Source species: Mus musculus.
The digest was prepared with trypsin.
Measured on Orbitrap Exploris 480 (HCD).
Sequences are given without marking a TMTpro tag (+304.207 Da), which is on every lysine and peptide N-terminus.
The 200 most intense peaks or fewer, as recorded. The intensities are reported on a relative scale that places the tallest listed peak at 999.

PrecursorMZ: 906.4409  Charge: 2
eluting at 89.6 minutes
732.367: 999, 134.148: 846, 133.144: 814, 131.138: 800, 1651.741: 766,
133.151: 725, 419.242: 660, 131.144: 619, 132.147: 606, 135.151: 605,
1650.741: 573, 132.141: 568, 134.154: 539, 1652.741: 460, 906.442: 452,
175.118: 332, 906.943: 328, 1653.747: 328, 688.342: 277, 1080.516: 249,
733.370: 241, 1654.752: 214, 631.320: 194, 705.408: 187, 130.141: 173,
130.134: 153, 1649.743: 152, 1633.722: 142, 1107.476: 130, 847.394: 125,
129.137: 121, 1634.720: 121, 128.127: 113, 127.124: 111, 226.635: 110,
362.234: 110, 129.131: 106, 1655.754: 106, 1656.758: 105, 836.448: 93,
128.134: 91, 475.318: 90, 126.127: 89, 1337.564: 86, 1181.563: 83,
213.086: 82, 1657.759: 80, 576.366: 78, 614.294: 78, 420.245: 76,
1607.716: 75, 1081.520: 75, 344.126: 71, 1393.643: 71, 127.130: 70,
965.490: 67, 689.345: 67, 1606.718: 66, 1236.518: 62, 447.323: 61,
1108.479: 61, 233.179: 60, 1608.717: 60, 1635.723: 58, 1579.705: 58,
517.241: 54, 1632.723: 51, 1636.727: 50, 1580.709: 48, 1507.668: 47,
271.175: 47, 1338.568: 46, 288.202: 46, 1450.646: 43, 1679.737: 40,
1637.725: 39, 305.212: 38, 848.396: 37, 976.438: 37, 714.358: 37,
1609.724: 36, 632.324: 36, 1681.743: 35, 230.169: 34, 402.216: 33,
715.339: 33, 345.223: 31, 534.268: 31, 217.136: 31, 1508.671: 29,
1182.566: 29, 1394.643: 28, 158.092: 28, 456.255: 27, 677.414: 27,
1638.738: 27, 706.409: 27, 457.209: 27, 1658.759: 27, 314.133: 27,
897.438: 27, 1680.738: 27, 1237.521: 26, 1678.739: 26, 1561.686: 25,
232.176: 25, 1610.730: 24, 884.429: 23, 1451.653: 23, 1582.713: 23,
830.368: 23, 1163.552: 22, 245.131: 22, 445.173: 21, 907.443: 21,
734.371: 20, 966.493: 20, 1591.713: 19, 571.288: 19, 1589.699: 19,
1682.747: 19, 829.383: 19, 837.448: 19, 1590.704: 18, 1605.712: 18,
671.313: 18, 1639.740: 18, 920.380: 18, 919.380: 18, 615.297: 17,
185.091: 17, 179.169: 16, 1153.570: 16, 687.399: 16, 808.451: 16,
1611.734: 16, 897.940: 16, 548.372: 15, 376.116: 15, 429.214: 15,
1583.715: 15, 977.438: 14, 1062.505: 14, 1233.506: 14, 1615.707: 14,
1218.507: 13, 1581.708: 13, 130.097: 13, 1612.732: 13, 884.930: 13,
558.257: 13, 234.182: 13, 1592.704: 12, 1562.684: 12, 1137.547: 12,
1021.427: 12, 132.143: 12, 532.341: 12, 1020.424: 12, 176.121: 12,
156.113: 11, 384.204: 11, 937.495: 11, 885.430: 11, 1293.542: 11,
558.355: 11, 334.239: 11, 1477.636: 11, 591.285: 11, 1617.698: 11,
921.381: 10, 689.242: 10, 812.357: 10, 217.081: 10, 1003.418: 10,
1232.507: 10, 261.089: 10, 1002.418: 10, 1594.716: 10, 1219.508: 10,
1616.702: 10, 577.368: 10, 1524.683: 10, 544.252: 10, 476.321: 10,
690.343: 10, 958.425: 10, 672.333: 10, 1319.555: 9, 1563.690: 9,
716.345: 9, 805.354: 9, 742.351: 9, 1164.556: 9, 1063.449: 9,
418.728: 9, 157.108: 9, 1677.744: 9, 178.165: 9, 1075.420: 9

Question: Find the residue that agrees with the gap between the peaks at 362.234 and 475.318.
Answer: With a residue mass of 113.084, leucine or isoleucine (L/I) matches the gap of 113.084.

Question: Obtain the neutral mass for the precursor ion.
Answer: 1810.867 Da = 2 × (m/z − 1.00728).

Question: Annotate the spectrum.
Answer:
- 175.12: y1
- 288.20: y2
- 419.24: y3
- 534.27: y4
- 631.32: y5
- 732.37: y6
- 847.39: y7
- 976.44: y8
- 1107.48: y9
- 1236.52: y10
- 1337.56: y11
- 1450.65: y12
- 362.23: b1
- 475.32: b2
- 576.37: b3
- 705.41: b4
- 836.45: b5
- 965.49: b6
- 1080.52: b7
- 1181.56: b8
- 1393.64: b10
- 1524.68: b11
- 157.11: y1-H2O
- 158.09: y1-NH3
- 271.18: y2-NH3
- 402.22: y3-NH3
- 517.24: y4-NH3
- 614.29: y5-NH3
- 714.36: y6-H2O
- 715.34: y6-NH3
- 829.38: y7-H2O
- 830.37: y7-NH3
- 958.43: y8-H2O
- 1218.51: y10-H2O
- 1319.56: y11-H2O
- 558.36: b3-H2O
- 687.40: b4-H2O
- 1062.51: b7-H2O
- 1163.55: b8-H2O
- 334.24: a1
- 447.32: a2
- 548.37: a3
- 677.41: a4
- 808.45: a5
- 937.50: a6
- 1153.57: a8
- 897.44: parent-H2O++
- 906.44: parent++
- 185.09: int(PD-CO)
- 213.09: int(PD)
- 217.08: int(DT)
- 217.14: int(ML-CO)
- 245.13: int(ML)
- 261.09: int(EM)
- 314.13: int(DTP)
- 344.13: int(PDM)
- 376.12: int(MED)
- 445.17: int(TPDM)
- 457.21: int(PDML)
- 305.21: intact tag
- 126.13: reporter
- 127.12: reporter
- 127.13: reporter
- 128.13: reporter
- 128.13: reporter
- 129.13: reporter
- 129.14: reporter
- 130.13: reporter
- 130.14: reporter
- 131.14: reporter
- 131.14: reporter
- 132.14: reporter
- 132.14: reporter
- 132.15: reporter
- 133.14: reporter
- 133.15: reporter
- 134.15: reporter
- 134.15: reporter
- 135.15: reporter
- 176.12: y1 isotope
- 420.25: y3 isotope
- 476.32: b2 isotope
- 577.37: b3 isotope
- 615.30: y5-NH3 isotope
- 632.32: y5 isotope
- 706.41: b4 isotope
- 716.35: y6-NH3 isotope
- 733.37: y6 isotope
- 734.37: y6 2nd isotope
- 837.45: b5 isotope
- 848.40: y7 isotope
- 897.94: parent-H2O++ isotope
- 906.94: parent++ isotope
- 907.44: parent++ 2nd isotope
- 966.49: b6 isotope
- 977.44: y8 isotope
- 1081.52: b7 isotope
- 1108.48: y9 isotope
- 1164.56: b8-H2O isotope
- 1182.57: b8 isotope
- 1219.51: y10-H2O isotope
- 1237.52: y10 isotope
- 1338.57: y11 isotope
- 1394.64: b10 isotope
- 1451.65: y12 isotope

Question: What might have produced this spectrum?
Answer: GLTEMEDTPDMLR
Confidence in the match: very high, 99%
Close rivals: -

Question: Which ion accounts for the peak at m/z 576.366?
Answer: m/z 576.366: b3, the first 3 residues (GLT), charge 1+.

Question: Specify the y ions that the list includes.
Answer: y1, y2, y3, y4, y5, y6, y7, y8, y9, y10, y11 and y12.

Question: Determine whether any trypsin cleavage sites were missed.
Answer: Count: 0.

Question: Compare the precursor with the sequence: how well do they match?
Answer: A theoretical m/z of 906.4456 puts the error at -5.1 ppm.